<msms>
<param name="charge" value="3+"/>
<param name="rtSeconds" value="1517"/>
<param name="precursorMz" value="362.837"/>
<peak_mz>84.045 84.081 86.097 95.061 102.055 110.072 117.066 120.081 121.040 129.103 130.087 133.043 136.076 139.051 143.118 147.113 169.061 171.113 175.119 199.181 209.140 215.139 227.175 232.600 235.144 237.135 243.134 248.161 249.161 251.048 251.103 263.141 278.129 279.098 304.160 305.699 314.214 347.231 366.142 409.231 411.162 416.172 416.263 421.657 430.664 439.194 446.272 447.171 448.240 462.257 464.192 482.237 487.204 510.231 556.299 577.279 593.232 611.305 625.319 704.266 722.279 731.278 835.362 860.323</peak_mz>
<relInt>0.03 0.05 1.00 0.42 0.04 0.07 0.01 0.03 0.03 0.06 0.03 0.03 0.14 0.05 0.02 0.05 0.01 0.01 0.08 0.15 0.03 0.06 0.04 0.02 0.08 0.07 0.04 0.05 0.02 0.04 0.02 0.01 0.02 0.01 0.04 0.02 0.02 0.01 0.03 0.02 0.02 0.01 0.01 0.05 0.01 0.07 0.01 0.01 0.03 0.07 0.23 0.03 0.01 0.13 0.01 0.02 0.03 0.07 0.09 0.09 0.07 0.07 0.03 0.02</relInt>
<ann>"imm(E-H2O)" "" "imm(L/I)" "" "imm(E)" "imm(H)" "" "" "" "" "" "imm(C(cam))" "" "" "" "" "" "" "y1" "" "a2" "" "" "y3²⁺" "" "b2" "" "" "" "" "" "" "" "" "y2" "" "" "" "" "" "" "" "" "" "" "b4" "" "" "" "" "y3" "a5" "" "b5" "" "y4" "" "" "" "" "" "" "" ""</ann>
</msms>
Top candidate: HVSDALC(cam)ER
How sure: 0.95
Elemental formula: C43H71N15O16S
Calculated mass: 1085.4924 Da
Cleavages seen: 6 of 8
Source protein: Prohibitin (WBGene00094721, A0A2A6BV29)

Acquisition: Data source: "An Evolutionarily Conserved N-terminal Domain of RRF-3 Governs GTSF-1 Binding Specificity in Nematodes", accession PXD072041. Species in the dataset: Caenorhabditis briggsae and Pristionchus pacificus. Conditions of this sample: material: whole animals (gravid adults); genotype: wild type; treatment: IgG control (rabbit IgG); time: adult; extract: immunoprecipitation. Protein digestion was performed with trypsin. Spectra were recorded on Q Exactive Plus using HCD fragmentation.